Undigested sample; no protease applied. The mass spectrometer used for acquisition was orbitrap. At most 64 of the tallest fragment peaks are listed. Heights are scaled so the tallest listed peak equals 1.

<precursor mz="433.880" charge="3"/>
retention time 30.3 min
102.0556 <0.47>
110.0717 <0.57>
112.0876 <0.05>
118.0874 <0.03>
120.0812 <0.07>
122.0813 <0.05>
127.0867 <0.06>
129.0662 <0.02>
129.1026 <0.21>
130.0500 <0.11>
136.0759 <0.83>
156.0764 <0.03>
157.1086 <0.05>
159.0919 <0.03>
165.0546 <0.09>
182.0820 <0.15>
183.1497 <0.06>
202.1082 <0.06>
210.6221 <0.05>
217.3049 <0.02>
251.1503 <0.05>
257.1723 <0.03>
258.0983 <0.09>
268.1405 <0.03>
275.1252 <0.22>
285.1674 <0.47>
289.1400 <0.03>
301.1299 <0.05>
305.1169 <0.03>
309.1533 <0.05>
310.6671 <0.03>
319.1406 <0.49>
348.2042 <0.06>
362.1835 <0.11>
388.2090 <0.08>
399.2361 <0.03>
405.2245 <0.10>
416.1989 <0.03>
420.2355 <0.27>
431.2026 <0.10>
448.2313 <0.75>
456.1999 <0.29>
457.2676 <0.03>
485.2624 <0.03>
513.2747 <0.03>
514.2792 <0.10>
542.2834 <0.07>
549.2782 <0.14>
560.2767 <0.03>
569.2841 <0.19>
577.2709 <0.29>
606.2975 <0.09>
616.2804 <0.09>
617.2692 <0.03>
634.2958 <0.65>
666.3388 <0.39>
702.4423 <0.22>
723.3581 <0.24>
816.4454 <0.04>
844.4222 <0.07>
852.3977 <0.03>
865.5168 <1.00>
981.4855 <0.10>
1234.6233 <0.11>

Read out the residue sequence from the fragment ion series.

Charge 3+ and m/z 433.880 put the neutral mass of the precursor at 1298.618 Da.

y series read C-terminus first; origin at water plus a proton (19.018):
y1 182.0820: +163.0642 = Y
y2 319.1406: +137.0586 = H
y3 456.1999: +137.0593 = H
y4 569.2841: +113.0842 = L/I
y5 666.3388: +97.0547 = P
y6 723.3581: +57.0193 = G
y7 852.3977: +129.0396 = E
The last y ion falls 447.23 short of MH+, which corresponds to residues not identified by this step

Start at 1.007 (a proton) and follow the b series from the N-terminus:
b2 285.1674: +284.1601 = a gap that fits Q + R (order open)
b3 448.2313: +163.0639 = Y
b4 577.2709: +129.0396 = E
b5 634.2958: +57.0249 = G
b(n) 981.4855: +347.1897 = residues not identified by this step
Gap between the last b ion and the whole peptide (MH+, less water): 300.13 = a gap that fits H + Y, or N + W (order open)

What the steps support is [gap 284.1601]YEGPLHHY; they leave the rest open. L stands for leucine or isoleucine, which have the same mass.

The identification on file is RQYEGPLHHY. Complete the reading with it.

284.1601 Da is RQ, whose residues add up to 284.160.
Total: 1298.616 Da calculated, 1298.618 Da from the precursor.

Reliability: 0.99
Peaks accounted for:
102.06  immonium E
110.07  immonium H
112.09  immonium R-17
136.08  immonium Y
182.08  y1
251.15  int. LH
257.17  a2
268.14  b2-17
275.13  int. HH
285.17  b2
289.14  b4(2+)
301.13  y2-18
319.14  y2
348.20  int. PLH
362.18  y6(2+)
388.21  int. LHH
405.22  int. GPLH
420.24  a3
431.20  b3-17
448.23  b3
456.20  y3
485.26  int. PLHH
549.28  a4
569.28  y4
577.27  b4
606.30  a5
616.28  b5-18
617.27  b5-17
634.30  b5
666.34  y5
723.36  y6
852.40  y7
981.49  b8